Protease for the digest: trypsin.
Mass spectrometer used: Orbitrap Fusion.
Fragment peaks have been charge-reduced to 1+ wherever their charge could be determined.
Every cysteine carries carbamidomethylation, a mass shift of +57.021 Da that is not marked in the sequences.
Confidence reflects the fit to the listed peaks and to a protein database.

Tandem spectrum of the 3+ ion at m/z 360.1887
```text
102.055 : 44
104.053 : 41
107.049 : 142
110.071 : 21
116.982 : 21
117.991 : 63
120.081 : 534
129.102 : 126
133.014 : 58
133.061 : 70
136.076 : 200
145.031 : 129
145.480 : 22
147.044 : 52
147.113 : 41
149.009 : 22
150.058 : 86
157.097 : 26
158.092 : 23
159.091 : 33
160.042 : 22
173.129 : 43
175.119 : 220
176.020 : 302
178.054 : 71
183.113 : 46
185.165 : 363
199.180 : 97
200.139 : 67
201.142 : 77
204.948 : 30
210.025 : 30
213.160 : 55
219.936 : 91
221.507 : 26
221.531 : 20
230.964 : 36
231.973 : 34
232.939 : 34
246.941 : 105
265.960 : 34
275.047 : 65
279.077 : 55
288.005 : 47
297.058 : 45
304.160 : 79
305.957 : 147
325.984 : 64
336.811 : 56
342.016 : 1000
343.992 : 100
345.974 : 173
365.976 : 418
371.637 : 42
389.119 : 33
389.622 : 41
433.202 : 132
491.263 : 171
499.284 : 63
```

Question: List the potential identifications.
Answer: KALDAFEER [confident, 98%]

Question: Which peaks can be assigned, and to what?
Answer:
* 175.119 = y1+
* 304.160 = y2+
* 433.202 = y3+
* 200.139 = b2+
* 499.284 = b5+
* 158.092 = y1-NH3+
* 183.113 = b2-NH3+
* 102.055 = imm(E)
* 120.081 = imm(F)

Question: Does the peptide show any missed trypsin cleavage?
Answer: 1 skipped, after K1.

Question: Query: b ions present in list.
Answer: b2 and b5.

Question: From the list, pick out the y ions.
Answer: y1, y2 and y3.

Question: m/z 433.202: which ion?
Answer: Assignment for m/z 433.202: y3+, i.e. the last 3 residues (EER), charge 1+.